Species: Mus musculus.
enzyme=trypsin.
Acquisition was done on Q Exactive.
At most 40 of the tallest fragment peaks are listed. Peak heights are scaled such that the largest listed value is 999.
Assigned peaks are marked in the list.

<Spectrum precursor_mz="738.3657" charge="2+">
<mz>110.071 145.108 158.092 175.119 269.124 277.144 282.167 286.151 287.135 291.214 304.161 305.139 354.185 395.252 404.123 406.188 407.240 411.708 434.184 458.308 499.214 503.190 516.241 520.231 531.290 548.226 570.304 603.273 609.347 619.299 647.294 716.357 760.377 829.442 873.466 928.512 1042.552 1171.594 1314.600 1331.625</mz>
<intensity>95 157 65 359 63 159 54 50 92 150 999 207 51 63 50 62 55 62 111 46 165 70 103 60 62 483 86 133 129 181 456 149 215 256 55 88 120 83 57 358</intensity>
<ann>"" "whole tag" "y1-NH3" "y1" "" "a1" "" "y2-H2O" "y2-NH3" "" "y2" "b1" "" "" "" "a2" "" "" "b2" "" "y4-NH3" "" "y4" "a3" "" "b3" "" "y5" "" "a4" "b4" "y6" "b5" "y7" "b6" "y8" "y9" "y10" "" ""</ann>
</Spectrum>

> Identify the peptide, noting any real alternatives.
#1 (itraq4)-C(cam)ENVLLSPDER (99%)

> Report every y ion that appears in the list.
y1, y2, y4, y5, y6, y7, y8, y9 and y10.

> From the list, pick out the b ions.
b1, b2, b3, b4, b5 and b6.

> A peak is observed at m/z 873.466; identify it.
m/z 873.466 corresponds to b6, i.e. the first 6 residues (CENVLL), charge 1+.

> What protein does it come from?
Testis-specific serine/threonine-protein kinase 6 (Tssk6, Q925K9), residues 138 to 148.